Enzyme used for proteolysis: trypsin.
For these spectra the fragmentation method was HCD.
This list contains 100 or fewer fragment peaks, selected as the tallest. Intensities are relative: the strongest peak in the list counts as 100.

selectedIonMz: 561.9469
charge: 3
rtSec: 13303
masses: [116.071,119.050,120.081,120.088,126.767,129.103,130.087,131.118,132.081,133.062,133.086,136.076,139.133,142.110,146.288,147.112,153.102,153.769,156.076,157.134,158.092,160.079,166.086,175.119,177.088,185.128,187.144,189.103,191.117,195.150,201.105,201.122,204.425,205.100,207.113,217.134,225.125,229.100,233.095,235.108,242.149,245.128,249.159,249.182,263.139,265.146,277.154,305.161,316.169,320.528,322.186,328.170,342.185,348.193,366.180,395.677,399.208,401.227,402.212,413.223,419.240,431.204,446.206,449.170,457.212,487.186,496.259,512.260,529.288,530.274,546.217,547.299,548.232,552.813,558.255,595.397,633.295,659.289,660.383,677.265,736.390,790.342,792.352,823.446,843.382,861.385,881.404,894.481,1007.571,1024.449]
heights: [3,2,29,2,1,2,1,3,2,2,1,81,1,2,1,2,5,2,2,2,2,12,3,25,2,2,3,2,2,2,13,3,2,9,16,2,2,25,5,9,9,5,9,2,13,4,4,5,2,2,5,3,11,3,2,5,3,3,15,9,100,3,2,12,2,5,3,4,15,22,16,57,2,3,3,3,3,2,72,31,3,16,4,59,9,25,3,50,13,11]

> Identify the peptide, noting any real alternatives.
* MTTDPMLAYLQPFR [almost certain]

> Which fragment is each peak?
{"imm F": 120.081, "imm Y": 136.076, "internal LA-28": 157.134, "y1-17": 158.092, "y1": 175.119, "internal LA": 185.128, "internal PM-28": 201.105, "a2": 205.100, "internal AY-28": 207.113, "internal PF-28": 217.134, "internal PM": 229.100, "b2": 233.095, "internal AY": 235.108, "internal LQ": 242.149, "internal PF": 245.128, "internal YL-28": 249.159, "internal YL": 277.154, "y2-17": 305.161, "internal MLA": 316.169, "y2": 322.186, "internal PML": 342.185, "internal LAY": 348.193, "y3-18": 401.227, "y3-17": 402.212, "internal PMLA": 413.223, "y3": 419.240, "b4": 449.170, "internal DPML": 457.212, "y4-18": 529.288, "y4-17": 530.274, "b5": 546.217, "y4": 547.299, "y5": 660.383, "b6": 677.265, "b7": 790.342, "y6": 823.446, "b8": 861.385, "y7": 894.481, "y8": 1007.571, "b9": 1024.449}

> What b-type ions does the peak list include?
b2, b4, b5, b6, b7, b8 and b9.